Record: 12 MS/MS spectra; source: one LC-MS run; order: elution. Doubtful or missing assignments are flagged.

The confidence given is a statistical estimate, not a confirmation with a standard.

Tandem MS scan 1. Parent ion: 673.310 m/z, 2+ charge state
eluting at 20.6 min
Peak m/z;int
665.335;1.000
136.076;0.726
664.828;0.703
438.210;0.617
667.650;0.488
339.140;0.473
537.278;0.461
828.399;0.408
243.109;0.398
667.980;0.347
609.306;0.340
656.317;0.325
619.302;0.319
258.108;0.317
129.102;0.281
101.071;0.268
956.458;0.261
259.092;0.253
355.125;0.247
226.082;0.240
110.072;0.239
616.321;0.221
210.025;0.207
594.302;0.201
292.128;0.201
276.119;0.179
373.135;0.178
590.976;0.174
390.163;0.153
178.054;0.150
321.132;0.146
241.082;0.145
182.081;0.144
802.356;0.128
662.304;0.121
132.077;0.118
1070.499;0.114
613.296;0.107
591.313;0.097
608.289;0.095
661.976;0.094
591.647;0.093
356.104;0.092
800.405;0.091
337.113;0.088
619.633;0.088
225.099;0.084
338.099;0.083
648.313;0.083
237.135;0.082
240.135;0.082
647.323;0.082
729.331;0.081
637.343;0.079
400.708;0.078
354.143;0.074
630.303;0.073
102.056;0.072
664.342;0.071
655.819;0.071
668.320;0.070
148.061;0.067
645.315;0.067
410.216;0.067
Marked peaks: y_1 at 148.061 | y_2 at 276.119 | y_3 at 390.163 | b_3 at 339.140 | b_4 at 438.210 | b_5 at 537.278 | b_6 at 594.302 | b_7 at 665.335 | b_8 at 828.399 | b_9 at 956.458 | b_10 at 1070.499 | y_2-H2O at 258.108 | y_2-NH3 at 259.092 | y_3-NH3 at 373.135 | b_3-H2O at 321.132 | b_7-H2O at 647.323 | b_7-NH3 at 648.313 | a_4 at 410.216 | a_7 at 637.343 | a_8 at 800.405 | internal SH at 225.099 | internal HV at 237.135 | internal QN at 243.109 | internal YQ at 292.128 | Q immonium at 101.071 | E immonium at 102.056 | H immonium at 110.072 | Y immonium at 136.076
Proposed sequence: NSHVVGAYQNQE [0.99]
Formula: C56H84N18O21
Theoretical neutral mass: 1344.6058 Da
Source protein: [Pyruvate dehydrogenase [acetyl-transferring]]-phosphatase 1, mitochondrial (PDP1, Q9P0J1)
Protein's organism: Homo sapiens

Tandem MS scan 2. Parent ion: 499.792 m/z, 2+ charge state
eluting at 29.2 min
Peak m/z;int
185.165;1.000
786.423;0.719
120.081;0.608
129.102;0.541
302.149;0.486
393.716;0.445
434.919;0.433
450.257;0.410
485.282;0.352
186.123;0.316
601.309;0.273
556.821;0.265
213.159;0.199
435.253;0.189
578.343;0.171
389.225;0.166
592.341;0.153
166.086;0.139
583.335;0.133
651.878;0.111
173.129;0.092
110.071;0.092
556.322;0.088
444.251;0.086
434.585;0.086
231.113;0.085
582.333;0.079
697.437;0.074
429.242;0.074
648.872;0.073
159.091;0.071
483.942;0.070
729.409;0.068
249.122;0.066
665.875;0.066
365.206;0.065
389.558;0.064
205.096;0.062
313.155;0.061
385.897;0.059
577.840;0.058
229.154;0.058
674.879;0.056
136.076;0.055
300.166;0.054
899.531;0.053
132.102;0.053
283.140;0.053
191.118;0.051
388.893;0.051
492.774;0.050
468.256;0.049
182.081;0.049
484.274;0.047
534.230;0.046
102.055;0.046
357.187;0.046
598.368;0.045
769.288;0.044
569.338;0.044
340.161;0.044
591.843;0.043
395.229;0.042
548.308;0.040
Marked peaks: y_1 at 205.096 | y_2 at 302.149 | y_5 at 601.309 | y_6 at 729.409 | y_6²⁺ at 365.206 | y_7 at 786.423 | y_7²⁺ at 393.716 | y_8²⁺ at 450.257 | b_2 at 213.159 | b_6 at 569.338 | b_7 at 697.437 | a_2 at 185.165 | internal GK at 186.123 | internal KGN at 300.166 | internal GKGN at 357.187 | W immonium at 159.091
Proposed sequence: VIGKGNKPW [0.99]
Formula: C47H75N13O11
Theoretical neutral mass: 997.5709 Da
Source protein: Small ribosomal subunit protein eS4, X isoform (RPS4X, P62701)
Protein's organism: Homo sapiens

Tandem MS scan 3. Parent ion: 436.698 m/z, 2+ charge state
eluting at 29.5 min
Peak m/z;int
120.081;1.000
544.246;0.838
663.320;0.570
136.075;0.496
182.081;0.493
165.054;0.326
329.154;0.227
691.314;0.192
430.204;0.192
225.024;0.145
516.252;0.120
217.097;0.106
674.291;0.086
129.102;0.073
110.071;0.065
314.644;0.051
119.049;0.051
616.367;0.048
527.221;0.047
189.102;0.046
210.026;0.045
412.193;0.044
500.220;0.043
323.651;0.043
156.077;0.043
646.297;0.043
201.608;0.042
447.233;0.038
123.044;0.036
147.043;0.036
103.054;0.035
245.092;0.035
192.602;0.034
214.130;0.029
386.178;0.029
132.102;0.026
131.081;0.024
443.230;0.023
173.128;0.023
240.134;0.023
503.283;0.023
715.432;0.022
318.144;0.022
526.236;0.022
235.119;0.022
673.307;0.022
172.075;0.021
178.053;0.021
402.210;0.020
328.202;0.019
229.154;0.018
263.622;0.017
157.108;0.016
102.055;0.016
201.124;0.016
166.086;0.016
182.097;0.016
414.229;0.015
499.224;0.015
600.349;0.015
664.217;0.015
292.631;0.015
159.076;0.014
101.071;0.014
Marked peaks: y_1 at 182.081 | b_2 at 214.130 | b_5 at 544.246 | b_6 at 691.314 | b_4-NH3 at 412.193 | b_5-H2O at 526.236 | b_5-NH3 at 527.221 | b_5-H2O²⁺ at 263.622 | b_6-H2O at 673.307 | b_6-NH3 at 674.291 | a_5 at 516.252 | a_6 at 663.320 | Q immonium at 101.071 | F immonium at 120.081 | Y immonium at 136.075
Proposed sequence: RGSQDFY [0.40] / RGDTNFY [0.20]

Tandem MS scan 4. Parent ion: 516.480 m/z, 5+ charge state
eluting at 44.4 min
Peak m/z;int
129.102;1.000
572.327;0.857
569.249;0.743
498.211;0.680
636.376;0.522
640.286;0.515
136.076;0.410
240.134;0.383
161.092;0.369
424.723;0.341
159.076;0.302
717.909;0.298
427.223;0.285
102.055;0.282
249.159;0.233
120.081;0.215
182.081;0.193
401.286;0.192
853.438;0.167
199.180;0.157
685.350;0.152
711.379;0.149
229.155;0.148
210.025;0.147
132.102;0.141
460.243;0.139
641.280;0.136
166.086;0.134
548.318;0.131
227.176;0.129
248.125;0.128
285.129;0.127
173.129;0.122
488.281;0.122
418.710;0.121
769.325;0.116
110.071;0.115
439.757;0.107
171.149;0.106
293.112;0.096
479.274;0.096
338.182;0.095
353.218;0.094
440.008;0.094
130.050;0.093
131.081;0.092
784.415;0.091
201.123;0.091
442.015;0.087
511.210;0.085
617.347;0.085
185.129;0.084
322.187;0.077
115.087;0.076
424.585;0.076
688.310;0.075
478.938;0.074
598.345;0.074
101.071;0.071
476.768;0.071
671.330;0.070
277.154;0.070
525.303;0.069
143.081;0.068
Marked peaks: y_1 at 182.081 | y_2 at 338.182 | y_3 at 498.211 | y_4 at 569.249 | y_4²⁺ at 285.129 | y_5 at 640.286 | y_6 at 769.325 | y_11²⁺ at 671.330 | b_2-H2O at 240.134 | b_3-H2O at 353.218 | b_5-H2O at 525.303 | a_1 at 102.055 | internal KETT at 460.243 | Q immonium at 101.071 | Y immonium at 136.076
Proposed sequence: EKIATPKVKNQLKETTEAAC(cam)RY [0.90]
Formula: C111H188N32O36S
Theoretical neutral mass: 2577.3585 Da
Source protein: Glutathione S-transferase kappa 1 (GSTK1, Q9Y2Q3)
Protein's organism: Homo sapiens

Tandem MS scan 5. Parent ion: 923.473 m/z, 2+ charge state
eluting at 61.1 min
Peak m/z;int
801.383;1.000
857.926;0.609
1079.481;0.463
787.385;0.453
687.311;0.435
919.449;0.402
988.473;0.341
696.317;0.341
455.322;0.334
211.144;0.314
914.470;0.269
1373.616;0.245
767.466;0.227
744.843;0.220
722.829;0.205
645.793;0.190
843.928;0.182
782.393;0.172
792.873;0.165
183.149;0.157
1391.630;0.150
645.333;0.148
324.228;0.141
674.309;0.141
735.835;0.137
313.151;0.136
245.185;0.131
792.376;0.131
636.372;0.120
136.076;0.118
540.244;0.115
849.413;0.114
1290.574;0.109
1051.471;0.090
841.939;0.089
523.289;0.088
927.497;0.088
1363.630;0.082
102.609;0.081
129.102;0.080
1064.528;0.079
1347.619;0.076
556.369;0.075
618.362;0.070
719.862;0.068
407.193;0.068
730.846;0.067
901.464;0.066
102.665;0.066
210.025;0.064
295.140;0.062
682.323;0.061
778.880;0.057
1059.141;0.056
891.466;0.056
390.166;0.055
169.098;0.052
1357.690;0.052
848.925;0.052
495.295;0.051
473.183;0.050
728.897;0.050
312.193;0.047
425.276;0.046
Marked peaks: y_2 at 245.185 | y_4 at 455.322 | y_5 at 556.369 | y_7 at 767.466 | y_8 at 927.497 | y_12²⁺ at 728.897 | y_14²⁺ at 841.939 | b_3 at 390.166 | b_5 at 645.333 | b_6 at 782.393 | b_7 at 919.449 | b_8 at 1079.481 | b_8²⁺ at 540.244 | b_10 at 1290.574 | b_10²⁺ at 645.793 | b_11 at 1391.630 | b_11²⁺ at 696.317 | b_12²⁺ at 744.843 | b_13²⁺ at 801.383 | b_14²⁺ at 857.926 | b_11-H2O at 1373.616 | b_11-H2O²⁺ at 687.311 | b_12-H2O²⁺ at 735.835 | b_13-H2O²⁺ at 792.376 | b_13-NH3²⁺ at 792.873 | b_14-H2O²⁺ at 848.925 | b_14-NH3²⁺ at 849.413 | a_11 at 1363.630 | p-H2O²⁺ at 914.470 | internal PI-CO at 183.149 | internal PI at 211.144 | internal PNT-H2O at 295.140 | internal TPI at 312.193 | internal PNT at 313.151 | internal PII at 324.228 | internal TPII at 425.276 | internal C(cam)PNT at 473.183 | internal PNTPI at 523.289 | internal PNTPII at 636.372 | Y immonium at 136.076
Proposed sequence: YPEVRHHC(cam)PNTPIIL [0.99]
Formula: C83H128N24O22S
Theoretical neutral mass: 1844.9356 Da
Source protein: Ras-related C3 botulinum toxin substrate 1 (RAC1, P63000)
Protein's organism: Homo sapiens

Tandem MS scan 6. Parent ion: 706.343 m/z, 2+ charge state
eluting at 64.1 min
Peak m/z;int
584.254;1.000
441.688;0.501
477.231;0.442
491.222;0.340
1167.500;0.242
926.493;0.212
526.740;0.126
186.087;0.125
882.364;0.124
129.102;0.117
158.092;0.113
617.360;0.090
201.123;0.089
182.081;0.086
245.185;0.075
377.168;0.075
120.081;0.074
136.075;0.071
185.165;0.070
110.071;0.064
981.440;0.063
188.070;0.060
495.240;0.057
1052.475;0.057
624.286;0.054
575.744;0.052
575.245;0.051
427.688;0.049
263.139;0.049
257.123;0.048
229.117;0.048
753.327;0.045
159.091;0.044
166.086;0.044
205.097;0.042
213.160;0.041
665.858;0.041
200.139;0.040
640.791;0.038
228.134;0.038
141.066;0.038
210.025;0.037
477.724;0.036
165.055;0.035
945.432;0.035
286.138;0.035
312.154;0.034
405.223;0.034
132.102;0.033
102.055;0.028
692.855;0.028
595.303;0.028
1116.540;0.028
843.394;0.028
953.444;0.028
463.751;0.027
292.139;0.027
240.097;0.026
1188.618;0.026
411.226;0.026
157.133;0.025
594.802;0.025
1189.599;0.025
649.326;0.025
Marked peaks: y_1 at 132.102 | y_2 at 245.185 | b_4 at 495.240 | b_5 at 624.286 | b_6 at 753.327 | b_6²⁺ at 377.168 | b_7 at 882.364 | b_7²⁺ at 441.688 | b_8 at 981.440 | b_8²⁺ at 491.222 | b_9 at 1052.475 | b_9²⁺ at 526.740 | b_10 at 1167.500 | b_10²⁺ at 584.254 | b_11²⁺ at 640.791 | b_4-H2O at 477.231 | b_10-H2O²⁺ at 575.245 | b_10-NH3²⁺ at 575.744 | a_8 at 953.444 | internal EV-CO at 201.123 | internal EV at 229.117 | internal VAD at 286.138 | E immonium at 102.055 | H immonium at 110.071
Proposed sequence: RSNHEEEVADLL [0.99]
Formula: C58H94N18O23
Theoretical neutral mass: 1410.6739 Da
Source protein: Neurofilament medium polypeptide (NEFM, P07197)
Protein's organism: Homo sapiens

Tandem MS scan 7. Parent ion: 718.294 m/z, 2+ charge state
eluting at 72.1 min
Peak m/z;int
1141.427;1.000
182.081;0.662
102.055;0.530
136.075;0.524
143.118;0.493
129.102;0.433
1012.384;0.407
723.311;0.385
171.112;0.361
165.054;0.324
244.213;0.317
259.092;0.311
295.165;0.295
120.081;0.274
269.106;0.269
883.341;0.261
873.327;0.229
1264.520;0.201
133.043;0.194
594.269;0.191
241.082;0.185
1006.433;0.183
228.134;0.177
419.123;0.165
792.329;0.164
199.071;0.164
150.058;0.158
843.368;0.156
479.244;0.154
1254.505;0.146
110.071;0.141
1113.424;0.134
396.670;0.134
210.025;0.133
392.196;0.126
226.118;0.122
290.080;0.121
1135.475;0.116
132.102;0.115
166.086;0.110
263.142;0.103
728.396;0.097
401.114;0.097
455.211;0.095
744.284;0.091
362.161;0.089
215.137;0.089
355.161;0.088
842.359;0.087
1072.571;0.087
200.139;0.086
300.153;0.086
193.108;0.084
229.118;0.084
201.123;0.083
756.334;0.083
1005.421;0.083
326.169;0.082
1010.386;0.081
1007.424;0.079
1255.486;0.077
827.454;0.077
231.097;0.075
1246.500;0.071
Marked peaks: y_1 at 182.081 | y_2 at 295.165 | b_2 at 269.106 | b_4 at 479.244 | b_5 at 594.269 | b_6 at 723.311 | b_6²⁺ at 362.161 | b_7 at 883.341 | b_8 at 1012.384 | b_9 at 1141.427 | b_10 at 1254.505 | a_9 at 1113.424 | internal PLD at 326.169 | internal EC(cam)E-H2O at 401.114 | internal EC(cam)E at 419.123 | internal PLDE at 455.211 | internal PLDEC(cam)E at 744.284 | E immonium at 102.055 | H immonium at 110.071 | C(cam) immonium at 133.043 | Y immonium at 136.075
Proposed sequence: HMPLDEC(cam)EELY [0.99]
Formula: C61H90N14O22S2
Theoretical neutral mass: 1434.5796 Da
Source protein: Calcium-independent phospholipase A2-gamma (PNPLA8, Q9NP80)
Protein's organism: Homo sapiens

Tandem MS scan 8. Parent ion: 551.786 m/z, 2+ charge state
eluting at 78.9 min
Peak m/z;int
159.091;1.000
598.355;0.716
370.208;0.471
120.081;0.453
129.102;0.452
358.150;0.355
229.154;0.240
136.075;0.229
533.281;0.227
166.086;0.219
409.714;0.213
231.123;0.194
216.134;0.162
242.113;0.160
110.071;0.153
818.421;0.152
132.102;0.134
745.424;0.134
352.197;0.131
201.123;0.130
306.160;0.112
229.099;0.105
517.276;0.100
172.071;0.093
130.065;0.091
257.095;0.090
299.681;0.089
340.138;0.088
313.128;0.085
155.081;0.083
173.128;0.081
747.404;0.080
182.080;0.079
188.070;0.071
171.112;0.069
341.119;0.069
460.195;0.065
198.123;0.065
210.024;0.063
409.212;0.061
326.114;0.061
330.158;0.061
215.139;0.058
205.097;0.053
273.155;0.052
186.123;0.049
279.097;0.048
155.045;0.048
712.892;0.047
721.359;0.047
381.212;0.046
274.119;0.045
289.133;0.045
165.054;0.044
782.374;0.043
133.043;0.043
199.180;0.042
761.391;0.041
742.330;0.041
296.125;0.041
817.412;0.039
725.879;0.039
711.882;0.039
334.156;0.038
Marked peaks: y_1 at 132.102 | y_2 at 229.154 | y_6 at 598.355 | y_6²⁺ at 299.681 | y_7 at 745.424 | b_2 at 172.071 | b_3 at 358.150 | b_2-NH3 at 155.045 | b_3-H2O at 340.138 | a_3 at 330.158 | internal PG at 155.081 | internal SK-H2O at 198.123 | internal SK at 216.134 | internal PGS at 242.113 | internal GSK at 273.155 | internal WF-CO at 306.160 | internal WF at 334.156 | internal PGSK at 370.208 | F immonium at 120.081 | W immonium at 159.091
Proposed sequence: GNWFPGSKPL [0.99]
Formula: C53H75N13O13
Theoretical neutral mass: 1101.5607 Da
Source protein: Pre-mRNA-processing-splicing factor 8 (PRPF8, Q6P2Q9)
Protein's organism: Homo sapiens

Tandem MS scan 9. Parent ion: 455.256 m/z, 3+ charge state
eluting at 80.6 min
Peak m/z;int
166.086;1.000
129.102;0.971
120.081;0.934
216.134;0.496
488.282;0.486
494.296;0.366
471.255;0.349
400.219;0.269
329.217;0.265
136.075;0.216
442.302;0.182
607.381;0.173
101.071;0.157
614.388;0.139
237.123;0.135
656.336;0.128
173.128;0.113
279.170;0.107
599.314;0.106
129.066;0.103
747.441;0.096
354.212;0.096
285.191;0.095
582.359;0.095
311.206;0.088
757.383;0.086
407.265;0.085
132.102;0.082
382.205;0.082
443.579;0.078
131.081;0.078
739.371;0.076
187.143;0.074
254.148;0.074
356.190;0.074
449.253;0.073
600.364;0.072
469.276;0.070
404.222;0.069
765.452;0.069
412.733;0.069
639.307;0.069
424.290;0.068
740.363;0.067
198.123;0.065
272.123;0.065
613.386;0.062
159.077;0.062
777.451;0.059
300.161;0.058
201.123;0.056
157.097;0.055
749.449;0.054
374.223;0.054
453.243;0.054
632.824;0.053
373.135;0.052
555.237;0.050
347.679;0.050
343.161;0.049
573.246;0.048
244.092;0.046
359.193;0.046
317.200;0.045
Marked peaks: y_1 at 166.086 | y_2 at 279.170 | y_3 at 407.265 | y_4 at 494.296 | y_5 at 607.381 | y_7 at 765.452 | b_3 at 285.191 | b_4 at 400.219 | b_5 at 471.255 | b_6 at 599.314 | b_6²⁺ at 300.161 | b_7 at 656.336 | b_8 at 757.383 | y_7-H2O at 747.441 | y_7-H2O²⁺ at 374.223 | b_4-H2O at 382.205 | b_5-H2O at 453.243 | b_7-NH3 at 639.307 | b_8-H2O at 739.371 | b_8-NH3 at 740.363 | p-H2O³⁺ at 449.253 | internal GV-CO at 129.102 | internal GT-CO at 131.081 | internal GV at 157.097 | internal GT at 159.077 | internal LS-CO at 173.128 | internal SK-H2O at 198.123 | internal LS at 201.123 | internal SK at 216.134 | internal GVD at 272.123 | internal LSK-H2O at 311.206 | internal LSK at 329.217 | internal GVDA at 343.161 | internal GTLS at 359.193 | internal LSKI at 442.302 | Q immonium at 101.071 | F immonium at 120.081
Proposed sequence: KGVDAQGTLSKIF [0.99]
Formula: C61H102N16O19
Theoretical neutral mass: 1362.7507 Da
Source protein: Myelin basic protein (MBP, P02686)
Protein's organism: Homo sapiens

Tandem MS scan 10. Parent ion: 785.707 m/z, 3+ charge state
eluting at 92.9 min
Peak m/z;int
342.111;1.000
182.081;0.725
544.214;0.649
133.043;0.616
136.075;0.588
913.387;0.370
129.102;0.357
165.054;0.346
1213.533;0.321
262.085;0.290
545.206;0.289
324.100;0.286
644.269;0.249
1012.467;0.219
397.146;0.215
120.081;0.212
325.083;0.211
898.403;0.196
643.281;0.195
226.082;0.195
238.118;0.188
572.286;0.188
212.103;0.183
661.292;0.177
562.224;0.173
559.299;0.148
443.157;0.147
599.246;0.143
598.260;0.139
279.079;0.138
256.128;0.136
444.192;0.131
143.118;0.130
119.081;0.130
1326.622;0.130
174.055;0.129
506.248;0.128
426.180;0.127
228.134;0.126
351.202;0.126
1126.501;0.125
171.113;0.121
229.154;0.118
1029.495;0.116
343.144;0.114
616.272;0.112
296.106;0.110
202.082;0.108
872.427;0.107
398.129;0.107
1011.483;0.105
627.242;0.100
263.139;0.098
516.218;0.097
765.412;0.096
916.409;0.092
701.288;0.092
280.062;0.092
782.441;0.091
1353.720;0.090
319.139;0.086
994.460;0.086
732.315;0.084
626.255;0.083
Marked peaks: y_1 at 182.081 | y_2 at 342.111 | y_3 at 443.157 | y_7 at 913.387 | y_8 at 1012.467 | y_9 at 1126.501 | y_10 at 1213.533 | y_11 at 1326.622 | b_5 at 562.224 | b_6 at 661.292 | b_9 at 916.409 | b_10 at 1029.495 | y_2-H2O at 324.100 | y_10-H2O²⁺ at 598.260 | b_2-H2O at 226.082 | b_4-H2O at 397.146 | b_4-NH3 at 398.129 | b_5-H2O at 544.214 | b_6-H2O at 643.281 | b_6-NH3 at 644.269 | b_7-NH3 at 701.288 | b_9-H2O at 898.403 | b_10-H2O at 1011.483 | internal SN at 202.082 | internal PN at 212.103 | internal GPT-H2O at 238.118 | internal GPT at 256.128 | internal TC(cam) at 262.085 | internal GNF at 319.139 | internal PNM at 343.144 | internal PNMT at 444.192 | F immonium at 120.081 | C(cam) immonium at 133.043 | Y immonium at 136.075
Proposed sequence: ENGNFVGPTIISNVKPNMTC(cam)Y [0.99]
Formula: C102H159N27O33S2
Theoretical neutral mass: 2354.1035 Da
Source protein: Methylmalonate-semialdehyde/malonate-semialdehyde dehydrogenase [acylating], mitochondrial (ALDH6A1, Q02252)
Protein's organism: Homo sapiens

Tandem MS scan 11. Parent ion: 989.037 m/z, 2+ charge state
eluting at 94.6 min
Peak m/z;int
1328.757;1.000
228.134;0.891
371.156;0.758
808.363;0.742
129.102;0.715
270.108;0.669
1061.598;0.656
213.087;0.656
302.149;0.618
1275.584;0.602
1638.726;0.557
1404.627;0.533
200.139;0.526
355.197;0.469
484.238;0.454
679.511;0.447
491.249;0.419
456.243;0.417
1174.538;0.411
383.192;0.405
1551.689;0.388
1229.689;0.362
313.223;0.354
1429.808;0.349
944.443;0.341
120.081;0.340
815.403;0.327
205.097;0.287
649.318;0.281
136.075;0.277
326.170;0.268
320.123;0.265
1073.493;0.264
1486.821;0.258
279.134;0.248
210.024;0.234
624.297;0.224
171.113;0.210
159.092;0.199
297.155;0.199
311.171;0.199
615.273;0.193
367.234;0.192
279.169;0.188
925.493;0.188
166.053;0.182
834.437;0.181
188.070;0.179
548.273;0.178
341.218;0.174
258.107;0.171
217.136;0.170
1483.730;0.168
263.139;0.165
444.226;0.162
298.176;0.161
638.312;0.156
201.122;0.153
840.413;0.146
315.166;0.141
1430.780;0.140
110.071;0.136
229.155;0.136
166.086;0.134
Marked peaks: y_1 at 166.086 | y_2 at 279.169 | y_4 at 491.249 | y_5 at 548.273 | y_6 at 649.318 | b_10 at 1061.598 | b_12 at 1229.689 | b_13 at 1328.757 | b_14 at 1429.808 | b_15 at 1486.821 | F immonium at 120.081
Proposed sequence: VKPLPVNPTDPAVTGPDIF [0.90]
Formula: C92H145N21O27
Theoretical neutral mass: 1976.0619 Da
Source protein: Tyrosine-protein phosphatase non-receptor type 23 (PTPN23, Q9H3S7)
Protein's organism: Homo sapiens

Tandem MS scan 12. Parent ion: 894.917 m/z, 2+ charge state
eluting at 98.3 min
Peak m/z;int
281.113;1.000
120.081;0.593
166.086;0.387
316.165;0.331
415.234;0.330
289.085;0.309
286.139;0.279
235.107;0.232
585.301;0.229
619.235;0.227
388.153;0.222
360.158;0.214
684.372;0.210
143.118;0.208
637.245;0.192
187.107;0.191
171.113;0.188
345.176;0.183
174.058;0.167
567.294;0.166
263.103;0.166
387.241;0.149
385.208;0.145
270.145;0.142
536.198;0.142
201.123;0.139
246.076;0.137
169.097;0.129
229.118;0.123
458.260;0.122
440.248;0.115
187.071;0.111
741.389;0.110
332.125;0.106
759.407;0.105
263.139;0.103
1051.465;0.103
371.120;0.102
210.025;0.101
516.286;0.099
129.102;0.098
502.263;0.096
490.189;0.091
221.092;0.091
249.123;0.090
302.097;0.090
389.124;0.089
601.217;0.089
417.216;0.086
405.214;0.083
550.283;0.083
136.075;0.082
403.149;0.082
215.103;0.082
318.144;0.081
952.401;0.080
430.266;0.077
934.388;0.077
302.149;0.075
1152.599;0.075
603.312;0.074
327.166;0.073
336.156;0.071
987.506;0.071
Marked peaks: y_1 at 166.086 | y_2 at 281.113 | y_5 at 550.283 | y_11 at 1152.599 | b_2 at 187.071 | b_3 at 302.097 | b_5 at 536.198 | b_6 at 637.245 | b_9 at 952.401 | b_10 at 1051.465 | y_2-H2O at 263.103 | b_4-H2O at 371.120 | b_6-H2O at 619.235 | b_9-H2O at 934.388 | internal TPA at 270.145 | internal GID at 286.139 | internal PAF at 316.165 | internal SFT-H2O at 318.144 | internal SFT at 336.156 | internal STVG at 345.176 | internal VGID at 385.208 | internal AFVS at 405.214 | internal PAFV at 415.234 | internal PAFVS at 502.263 | internal PAFVST at 603.312 | F immonium at 120.081
Proposed sequence: ADDSFTPAFVSTVGIDF [0.99]
Formula: C82H117N17O28
Theoretical neutral mass: 1787.8254 Da

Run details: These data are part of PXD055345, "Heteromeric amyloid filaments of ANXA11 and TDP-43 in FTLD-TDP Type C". Species of origin: Homo sapiens. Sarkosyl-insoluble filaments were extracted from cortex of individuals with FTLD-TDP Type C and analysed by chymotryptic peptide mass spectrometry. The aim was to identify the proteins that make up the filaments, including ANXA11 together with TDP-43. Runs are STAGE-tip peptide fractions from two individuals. The sample: material: prefrontal cortex, sarkosyl-insoluble filament extract; clinical group: FTLD-TDP type C; extract: sarkosyl-insoluble, chymotrypsin digest; fraction: 1. Enzyme used for proteolysis: chymotrypsin. The instrument was Q Exactive Plus, and the fragmentation method was HCD.